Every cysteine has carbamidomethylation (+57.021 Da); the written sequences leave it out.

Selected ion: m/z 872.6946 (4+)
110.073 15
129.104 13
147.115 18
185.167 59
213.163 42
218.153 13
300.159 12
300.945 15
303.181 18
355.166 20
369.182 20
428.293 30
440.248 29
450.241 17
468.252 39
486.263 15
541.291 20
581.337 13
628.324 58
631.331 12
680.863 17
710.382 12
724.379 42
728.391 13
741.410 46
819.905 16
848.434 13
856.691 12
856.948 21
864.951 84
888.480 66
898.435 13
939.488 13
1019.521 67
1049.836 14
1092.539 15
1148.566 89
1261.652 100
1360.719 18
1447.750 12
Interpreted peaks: 185.167 -> a2 | 213.163 -> b2 | 428.293 -> y4 | 856.948 -> precursor-CH4SO 4+ isotope | 147.115 -> y1 | 1092.539 -> y28 3+ | 110.073 -> imm(H) | 939.488 -> y8 | 218.153 -> y2 | 129.104 -> y1-H2O | 856.691 -> precursor-CH4SO 4+
Sequence: VLETFDQEKIDYIVHQMAM[Oxidation]AGLDQHMPLAK, 0.40; alternatively VLETFDQEKIDYIVHQM[Oxidation]AMAGLDQHMPLAK, 0.20

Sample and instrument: Sample details: material: bacterial cells; medium: meat simulation medium; time: exponential growth phase. The digesting enzyme was trypsin. Spectra from Q Exactive HF-X, fragmentation method HCD.